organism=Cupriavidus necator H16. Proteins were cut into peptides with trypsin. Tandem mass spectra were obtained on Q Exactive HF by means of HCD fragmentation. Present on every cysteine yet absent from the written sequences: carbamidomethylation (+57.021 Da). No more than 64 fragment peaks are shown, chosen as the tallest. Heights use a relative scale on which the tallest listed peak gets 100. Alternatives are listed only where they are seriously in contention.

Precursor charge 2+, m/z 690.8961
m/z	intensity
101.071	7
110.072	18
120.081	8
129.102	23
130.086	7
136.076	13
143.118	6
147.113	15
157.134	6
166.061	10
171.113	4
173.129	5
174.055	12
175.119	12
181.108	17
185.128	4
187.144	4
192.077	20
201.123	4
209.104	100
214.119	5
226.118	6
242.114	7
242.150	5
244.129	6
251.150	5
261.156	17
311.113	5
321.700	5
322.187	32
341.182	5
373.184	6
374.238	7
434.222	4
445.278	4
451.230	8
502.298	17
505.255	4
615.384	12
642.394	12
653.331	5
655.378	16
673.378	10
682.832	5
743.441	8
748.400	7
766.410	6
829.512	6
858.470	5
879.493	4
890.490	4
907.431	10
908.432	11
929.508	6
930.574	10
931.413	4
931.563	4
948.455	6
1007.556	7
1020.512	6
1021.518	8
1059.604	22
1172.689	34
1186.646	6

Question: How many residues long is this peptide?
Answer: It has 13 residues.

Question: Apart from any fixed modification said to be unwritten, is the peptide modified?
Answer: No.

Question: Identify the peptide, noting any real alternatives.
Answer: AHLETTIIGALNK (99%)

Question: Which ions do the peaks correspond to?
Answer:
110.072 → imm(H)
129.102 → y1-H2O
130.086 → y1-NH3
143.118 → int. IG-CO
147.113 → y1
157.134 → int. AL-CO
171.113 → int. IG
181.108 → a2
185.128 → int. AL
209.104 → b2
242.150 → int. IGA
244.129 → y2-NH3
251.150 → int. HL
261.156 → y2
322.187 → b3
374.238 → y3
445.278 → y4
451.230 → b4
502.298 → y5
615.384 → y6
653.331 → b6
655.378 → y12²⁺
748.400 → b7-H2O
766.410 → b7
829.512 → y8
879.493 → b8
1007.556 → b10
1059.604 → y10
1172.689 → y11

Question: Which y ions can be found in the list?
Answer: y1, y2, y3, y4, y5, y6, y8, y10, y11 and y12.